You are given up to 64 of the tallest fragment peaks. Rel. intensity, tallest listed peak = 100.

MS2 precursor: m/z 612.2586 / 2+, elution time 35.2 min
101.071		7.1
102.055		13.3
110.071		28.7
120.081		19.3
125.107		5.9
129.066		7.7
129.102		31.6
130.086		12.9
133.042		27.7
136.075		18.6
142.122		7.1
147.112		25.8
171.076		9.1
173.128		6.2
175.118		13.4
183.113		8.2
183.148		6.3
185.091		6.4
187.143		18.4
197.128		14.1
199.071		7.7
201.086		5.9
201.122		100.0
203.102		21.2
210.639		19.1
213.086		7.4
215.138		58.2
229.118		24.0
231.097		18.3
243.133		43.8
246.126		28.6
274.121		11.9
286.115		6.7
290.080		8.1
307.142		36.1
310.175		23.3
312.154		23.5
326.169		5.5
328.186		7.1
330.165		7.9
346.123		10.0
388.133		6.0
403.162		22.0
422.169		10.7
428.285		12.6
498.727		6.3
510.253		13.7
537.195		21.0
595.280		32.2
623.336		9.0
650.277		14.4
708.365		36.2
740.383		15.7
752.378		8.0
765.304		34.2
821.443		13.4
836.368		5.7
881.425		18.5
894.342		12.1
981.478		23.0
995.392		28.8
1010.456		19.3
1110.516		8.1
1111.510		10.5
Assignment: DLTEDIDDC[Carbamidomethyl]K
Assignment confidence: 99%
Modified residues: carbamidomethylation on C9
Elemental formula: C48H78N12O23S
Calculated monoisotopic mass: 1222.5023 Da
Intensity explained: 38%
Bonds covered: 8 of 9
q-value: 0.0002
Source protein: Major antigen-like (LOC116302483, A0A6P8IMP2)
Residues: 758-767
Order not shown by the fragments: D1-L2
Marked peaks: 147.112 -> y1; 307.142 -> y2; 422.169 -> y3; 537.195 -> y4; 650.277 -> y5; 765.304 -> y6; 894.342 -> y7; 995.392 -> y8; 229.118 -> b2; 330.165 -> b3; 129.102 -> y1-H2O; 130.086 -> y1-NH3; 312.154 -> b3-H2O; 201.122 -> a2; 346.123 -> internal TED; 102.055 -> imm(E); 133.042 -> imm(C(cam))
Probably mixed in: LTEEEIAEYK (2+, m/z 612.80): 215.138 -> b2; 310.175 -> y2; 510.253 -> y4; 623.336 -> y5; 752.378 -> y6; 881.425 -> y7; 1111.510 -> y9

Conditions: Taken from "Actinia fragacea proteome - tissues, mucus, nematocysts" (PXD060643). Origin (species): Actinia fragacea. Experimental condition: extract: SDT buffer protein extract, trypsin digest. For digestion, trypsin was used. Instrument: Q Exactive HF.